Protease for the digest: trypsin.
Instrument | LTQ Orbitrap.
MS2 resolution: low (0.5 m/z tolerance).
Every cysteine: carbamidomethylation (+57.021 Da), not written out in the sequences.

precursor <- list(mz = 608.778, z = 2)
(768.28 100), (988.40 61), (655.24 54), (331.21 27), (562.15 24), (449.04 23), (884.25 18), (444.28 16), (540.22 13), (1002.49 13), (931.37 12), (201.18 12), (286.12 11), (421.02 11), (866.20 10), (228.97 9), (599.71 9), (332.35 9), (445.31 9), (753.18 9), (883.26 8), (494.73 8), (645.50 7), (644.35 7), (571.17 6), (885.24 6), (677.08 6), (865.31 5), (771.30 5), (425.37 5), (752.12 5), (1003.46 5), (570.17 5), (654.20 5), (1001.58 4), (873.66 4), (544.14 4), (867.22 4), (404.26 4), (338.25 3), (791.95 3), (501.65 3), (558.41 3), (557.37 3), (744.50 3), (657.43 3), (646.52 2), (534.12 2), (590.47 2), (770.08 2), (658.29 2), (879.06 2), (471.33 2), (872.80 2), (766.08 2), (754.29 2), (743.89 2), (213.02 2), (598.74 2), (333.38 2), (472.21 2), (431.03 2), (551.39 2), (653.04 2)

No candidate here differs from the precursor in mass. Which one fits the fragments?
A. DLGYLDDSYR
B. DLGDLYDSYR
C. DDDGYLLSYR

A
b and y ions that find a matching peak: 16 for A, 12 for B and 5 for C.

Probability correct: 99%
What each peak is: 201.18 -> a2 | 228.97 -> b2 | 286.12 -> b3 | 338.25 -> y2 | 449.04 -> b4 | 494.73 -> y8^2+ | 540.22 -> y4 | 544.14 -> b5-18 | 562.15 -> b5 | 599.71 -> prec-18^2+ | 655.24 -> y5 | 768.28 -> y6 | 931.37 -> y7 | 988.40 -> y8